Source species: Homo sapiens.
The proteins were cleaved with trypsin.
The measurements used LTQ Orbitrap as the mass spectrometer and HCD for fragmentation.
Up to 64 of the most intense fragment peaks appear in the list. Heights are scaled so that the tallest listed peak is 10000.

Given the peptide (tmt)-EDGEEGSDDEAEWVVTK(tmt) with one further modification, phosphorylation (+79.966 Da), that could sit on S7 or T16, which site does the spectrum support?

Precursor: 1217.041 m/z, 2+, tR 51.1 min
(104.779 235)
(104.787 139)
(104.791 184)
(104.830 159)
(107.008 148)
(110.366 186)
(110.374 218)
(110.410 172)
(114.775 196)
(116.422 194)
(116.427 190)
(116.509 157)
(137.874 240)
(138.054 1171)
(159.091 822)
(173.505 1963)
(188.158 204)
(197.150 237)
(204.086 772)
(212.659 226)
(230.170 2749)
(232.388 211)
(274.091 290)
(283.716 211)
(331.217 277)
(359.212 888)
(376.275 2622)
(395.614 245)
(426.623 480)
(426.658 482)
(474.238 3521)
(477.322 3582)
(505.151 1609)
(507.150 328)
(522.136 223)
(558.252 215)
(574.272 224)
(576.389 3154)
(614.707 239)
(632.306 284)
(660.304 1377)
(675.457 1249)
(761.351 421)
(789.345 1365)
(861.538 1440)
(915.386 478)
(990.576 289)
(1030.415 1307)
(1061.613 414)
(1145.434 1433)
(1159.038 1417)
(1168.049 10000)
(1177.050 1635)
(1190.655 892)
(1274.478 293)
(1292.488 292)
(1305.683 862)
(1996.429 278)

The residue carrying it is S7: (tmt)-EDGEEGS(ph)DDEAEWVVTK(tmt). Ion(s) y2 at 477.322, y3 at 576.389 and y5 at 861.538: match for S7, no match for T16.

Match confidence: very high
Annotated peaks: parent-H3PO4²⁺ at 1168.049; y2 at 477.322; b2 at 474.238; y3 at 576.389; intact tag at 230.170; y1 at 376.275; y5 at 861.538; b9-H3PO4 at 1145.434; b4 at 660.304; b5 at 789.345; b8-H3PO4 at 1030.415; y4 at 675.457; y8 at 1190.655; b1 at 359.212; y9 at 1305.683; immonium W at 159.091; b7-H3PO4 at 915.386; a5 at 761.351; y7 at 1061.613; b10-H3PO4 at 1274.478; y6 at 990.576; a4 at 632.306; a1 at 331.217